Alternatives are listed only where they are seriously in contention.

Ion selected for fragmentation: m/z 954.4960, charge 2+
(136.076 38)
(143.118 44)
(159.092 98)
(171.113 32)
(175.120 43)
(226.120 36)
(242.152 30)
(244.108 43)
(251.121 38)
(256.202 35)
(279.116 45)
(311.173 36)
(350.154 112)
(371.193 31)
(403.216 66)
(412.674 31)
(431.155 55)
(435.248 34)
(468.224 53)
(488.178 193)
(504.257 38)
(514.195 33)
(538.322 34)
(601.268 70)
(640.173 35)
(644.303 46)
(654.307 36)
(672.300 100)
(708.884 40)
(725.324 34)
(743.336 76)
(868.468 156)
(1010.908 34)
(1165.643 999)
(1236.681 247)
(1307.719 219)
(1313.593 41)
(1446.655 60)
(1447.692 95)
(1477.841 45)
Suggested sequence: DEWGLAAPISPGPLTPMR
Match confidence: 99%
Other candidates: none found
Modified residues: none
Share of listed intensity explained: 75%
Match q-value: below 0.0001
Protein match: Microtubule-associated protein 2 (Map2, P20357)
Protein positions: 274-291
Taxon: Mus musculus
Observed mass: 1906.977 Da
Peak assignments:
1165.643 → y11
1236.681 → y12
1307.719 → y13
488.178 → b4
868.468 → y8
672.300 → b6
159.092 → immonium W
743.336 → b7
601.268 → b5
403.216 → y3
431.155 → b3
644.303 → a6
1477.841 → y15
143.118 → GL-CO internal
244.108 → WG internal
175.120 → y1
504.257 → y4
725.324 → b7-H2O
171.113 → GL internal
242.152 → GLA internal

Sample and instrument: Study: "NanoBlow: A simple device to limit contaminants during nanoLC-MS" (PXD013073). Organism of origin: Mus musculus. Recorded for this sample: material: brain tryptic digest; dose: 100 ng peptide injected. Enzyme used for proteolysis: trypsin. Setup: Q Exactive, HCD.